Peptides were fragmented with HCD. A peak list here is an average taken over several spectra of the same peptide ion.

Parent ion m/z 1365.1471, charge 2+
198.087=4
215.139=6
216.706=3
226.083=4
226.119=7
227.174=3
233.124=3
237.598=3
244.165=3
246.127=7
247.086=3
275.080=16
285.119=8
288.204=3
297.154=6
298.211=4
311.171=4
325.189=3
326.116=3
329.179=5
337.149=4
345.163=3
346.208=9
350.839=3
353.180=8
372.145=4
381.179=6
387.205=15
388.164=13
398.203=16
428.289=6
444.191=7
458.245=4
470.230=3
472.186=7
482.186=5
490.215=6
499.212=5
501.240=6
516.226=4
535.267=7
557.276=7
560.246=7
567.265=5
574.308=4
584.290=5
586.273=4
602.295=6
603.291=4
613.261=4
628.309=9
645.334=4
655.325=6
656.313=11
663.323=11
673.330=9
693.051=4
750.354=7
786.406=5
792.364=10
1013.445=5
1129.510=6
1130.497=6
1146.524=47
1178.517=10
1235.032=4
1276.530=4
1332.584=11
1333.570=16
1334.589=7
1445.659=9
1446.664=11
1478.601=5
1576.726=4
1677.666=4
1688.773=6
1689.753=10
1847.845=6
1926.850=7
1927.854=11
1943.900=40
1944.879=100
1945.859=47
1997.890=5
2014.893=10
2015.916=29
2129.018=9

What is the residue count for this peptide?
24 amino acid residues.

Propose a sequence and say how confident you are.
  ITNC[Carbamidomethyl]LLAPSANELGEPQEEQSC[Carbamidomethyl]IR (prob. 99%)

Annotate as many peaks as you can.
215.139 [b2] | 288.204 [y2] | 298.211 [LLA internal] | 311.171 [b3-H2O] | 329.179 [b3] | 387.205 [C[Carbamidomethyl]LL internal] | 388.164 [NC[Carbamidomethyl]L internal] | 458.245 [C[Carbamidomethyl]LLA internal] | 472.186 [b4-NH3] | 499.212 [PSANE internal] | 535.267 [y4] | 574.308 [a5] | 584.290 [b5-H2O] | 602.295 [b5] | 603.291 [b5 isotope] | 663.323 [y5] | 786.406 [b7] | 792.364 [y6] | 1129.510 [y9-NH3] | 1130.497 [y9-NH3 isotope] | 1146.524 [y9] | 1332.584 [y11] | 1333.570 [y11 isotope] | 1334.589 [y11 2nd isotope] | 1445.659 [y12] | 1446.664 [y12 isotope] | 1688.773 [y14] | 1689.753 [y14 isotope] | 1926.850 [y17-NH3] | 1927.854 [y17-NH3 isotope] | 1943.900 [y17] | 1997.890 [y18-NH3] | 2014.893 [y18]

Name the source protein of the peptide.
Ion-translocating oxidoreductase complex subunit C (rsxC, P77611), residues 356 to 379.

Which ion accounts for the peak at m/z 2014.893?
The ion observed at m/z 2014.893 is y18. It represents the last 18 residues (APSANELGEPQEEQSCIR), charge 1+.